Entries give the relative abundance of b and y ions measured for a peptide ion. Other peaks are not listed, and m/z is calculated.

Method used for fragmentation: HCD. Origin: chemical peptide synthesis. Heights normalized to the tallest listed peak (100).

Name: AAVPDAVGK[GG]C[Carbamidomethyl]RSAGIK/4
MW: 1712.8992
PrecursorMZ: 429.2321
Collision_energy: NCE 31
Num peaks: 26
143.081 24 b2
147.113 32 y1
242.150 10 b3
260.197 5 y2
317.218 4 y3
339.203 1 b4
345.191 3 y8+++
364.198 2 y9+++
396.213 6 y7++
397.221 2 y10+++
454.230 3 b5
459.242 3 y12+++
475.287 3 y5
491.593 87 y13+++
517.282 15 y8++
524.616 3 y14+++
525.267 12 b6
545.793 100 y9++
595.327 30 y10++
630.846 53 y11++
663.833 4 b12++
688.359 83 y12++
736.886 45 y13++
791.419 5 y7
1033.557 2 y8
1090.579 7 y9

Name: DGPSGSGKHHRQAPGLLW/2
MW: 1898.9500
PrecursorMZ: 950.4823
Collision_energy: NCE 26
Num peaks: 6
585.340 13 y5
791.895 20 b16++
848.437 40 b17++
892.969 100 y17++
1077.595 7 y9
1214.654 7 y10

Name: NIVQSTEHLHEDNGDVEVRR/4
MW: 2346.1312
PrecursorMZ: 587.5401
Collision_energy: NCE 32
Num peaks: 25
175.119 12 y1
215.648 8 y3++
228.134 76 b2
327.203 14 b3
329.703 37 y5++
430.288 3 y3
472.749 33 y8++
525.926 12 y13+++
530.263 13 y9++
568.940 5 y14+++
594.784 13 y10++
602.622 10 y15+++
631.633 56 y16+++
658.399 5 y5
663.313 51 y11++
674.319 33 y17+++
702.331 10 b12++
707.342 100 y18+++
719.855 21 y12++
788.385 26 y13++
852.906 8 y14++
903.430 12 y15++
944.491 5 y8
946.946 64 y16++
1010.975 4 y17++

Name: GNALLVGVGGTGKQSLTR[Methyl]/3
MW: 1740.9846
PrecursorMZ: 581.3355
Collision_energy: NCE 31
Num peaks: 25
172.072 32 b2
189.135 4 y1
243.109 45 b3
290.182 2 y2
356.193 12 b4
452.764 2 y8++
469.277 5 b5
481.275 6 y9++
490.298 7 y4
509.786 31 y10++
559.320 18 y11++
587.831 100 y12++
618.357 12 y5
637.365 100 y13++
693.907 78 y14++
746.452 3 y6
750.449 30 y15++
785.967 13 y16++
803.473 10 y7
904.521 5 y8
961.543 6 y9
1018.564 27 y10
1117.632 1 y11
1174.654 11 y12
1273.722 2 y13